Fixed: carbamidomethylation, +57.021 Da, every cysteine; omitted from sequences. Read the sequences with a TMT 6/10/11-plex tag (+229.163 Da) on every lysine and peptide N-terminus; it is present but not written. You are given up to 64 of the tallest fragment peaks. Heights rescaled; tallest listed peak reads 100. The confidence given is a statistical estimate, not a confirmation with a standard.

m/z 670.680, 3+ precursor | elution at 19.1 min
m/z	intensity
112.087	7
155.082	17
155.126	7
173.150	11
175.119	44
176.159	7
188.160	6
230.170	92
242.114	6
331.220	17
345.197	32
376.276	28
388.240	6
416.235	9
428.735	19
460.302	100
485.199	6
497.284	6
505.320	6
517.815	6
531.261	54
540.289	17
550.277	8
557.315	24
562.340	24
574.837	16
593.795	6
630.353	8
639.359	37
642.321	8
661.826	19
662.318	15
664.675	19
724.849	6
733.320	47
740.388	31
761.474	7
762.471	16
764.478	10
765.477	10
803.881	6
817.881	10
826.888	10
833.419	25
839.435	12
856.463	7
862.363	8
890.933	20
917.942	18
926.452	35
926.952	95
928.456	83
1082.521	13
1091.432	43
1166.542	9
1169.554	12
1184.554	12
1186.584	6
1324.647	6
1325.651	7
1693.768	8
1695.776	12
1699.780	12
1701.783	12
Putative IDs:
* DADSDENDKGEK - very strong, 99%
Modified residues: only the fixed ones
Molecular formula: C74[13C]12H139N18[15N]3O33
Share of listed intensity explained: 47%
Cleavages seen: 10 of 11
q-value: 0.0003
From protein: Pumilio homolog 1 (Pum1, A6ISP6)
Location: 244-255
Order taken from the database: S4-D5
Peaks accounted for:
intact tag: 230.170
b1: 345.197
y1: 376.276
a2: 388.240
b2: 416.235
y4 2+: 460.302
y2: 505.320
y5 2+: 517.815
b3: 531.261
y3: 562.340
y6 2+: 574.837
y7-H2O 2+: 630.353
y7 2+: 639.359
parent-H2O 3+: 664.675
b9 2+: 724.849
b5: 733.320
y9 2+: 740.388
b11 2+: 817.881
y11 2+: 833.419
b6: 862.363
b8: 1091.432

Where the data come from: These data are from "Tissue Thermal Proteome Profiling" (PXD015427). The sample was taken from Rattus norvegicus. The digest was prepared with trypsin. Fragmentation: HCD; instrument: Q Exactive.